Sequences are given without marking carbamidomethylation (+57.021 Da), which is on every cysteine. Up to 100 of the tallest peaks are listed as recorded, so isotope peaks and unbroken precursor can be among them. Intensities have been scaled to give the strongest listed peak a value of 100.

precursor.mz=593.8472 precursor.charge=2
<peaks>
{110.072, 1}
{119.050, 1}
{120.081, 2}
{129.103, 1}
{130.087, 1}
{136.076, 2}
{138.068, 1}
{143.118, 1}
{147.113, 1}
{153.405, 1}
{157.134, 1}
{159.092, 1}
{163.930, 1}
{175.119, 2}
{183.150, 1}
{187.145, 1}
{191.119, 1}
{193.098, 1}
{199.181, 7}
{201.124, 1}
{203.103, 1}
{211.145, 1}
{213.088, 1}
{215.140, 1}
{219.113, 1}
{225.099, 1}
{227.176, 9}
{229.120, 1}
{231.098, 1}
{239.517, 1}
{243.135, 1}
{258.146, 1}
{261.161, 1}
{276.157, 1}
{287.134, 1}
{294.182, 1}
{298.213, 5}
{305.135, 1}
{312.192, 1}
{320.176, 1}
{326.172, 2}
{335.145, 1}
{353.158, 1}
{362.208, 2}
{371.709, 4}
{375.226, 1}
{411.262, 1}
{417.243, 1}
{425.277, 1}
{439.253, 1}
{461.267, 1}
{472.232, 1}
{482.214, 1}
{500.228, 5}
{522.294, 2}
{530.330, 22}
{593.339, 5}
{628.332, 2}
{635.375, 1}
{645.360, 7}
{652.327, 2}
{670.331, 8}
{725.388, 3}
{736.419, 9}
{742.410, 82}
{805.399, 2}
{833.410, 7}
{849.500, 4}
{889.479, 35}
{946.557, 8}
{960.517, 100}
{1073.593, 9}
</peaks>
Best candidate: LLAFPDLLER - near certain, 99%
Modifications: none; Chemical formula: C56H91N13O15; Theoretical neutral mass: 1185.6758 Da; Precursor mass error: +3.4 ppm; Matched intensity: 80%; Backbone bonds with an ion: 8 of 9; Protein: ATPase ASNA1 homolog (TGVEG_231190, B9PGU1); Organism: Toxoplasma gondii; Residues whose order the peaks leave open: L8-E9
What each peak is: 175.119 is y1, 417.243 is y3, 530.330 is y4, 645.360 is y5, 742.410 is y6, 371.709 is y6++, 889.479 is y7, 960.517 is y8, 1073.593 is y9, 227.176 is b2, 298.213 is b3, 287.134 is y2-NH3, 628.332 is y5-NH3, 725.388 is y6-NH3, 199.181 is a2, 191.119 is AF-CO internal, 201.124 is DL-CO internal, 213.088 is PD internal, 215.140 is LE-CO internal, 219.113 is AF internal, 229.120 is DL internal, 243.135 is LE internal, 326.172 is PDL internal, 439.253 is PDLL internal, 120.081 is F immonium

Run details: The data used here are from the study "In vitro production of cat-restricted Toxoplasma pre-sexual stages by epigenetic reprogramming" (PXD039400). Organisms in this study: Homo sapiens and Toxoplasma gondii RH. Recorded for this sample: strain: RH AP2XII-1 mAID / AP2XI-2 mAID; material: infected human foreskin fibroblast cells; genotype: AP2XII-1 and AP2XI-2 conditional double knockdown (auxin-inducible degron); treatment: indole-3-acetic acid (AP2 depletion); time: 48 h; medium: DMEM with 10% fetal bovine serum. Proteins were subjected to digestion with trypsin. Analysis was carried out on Q Exactive HF.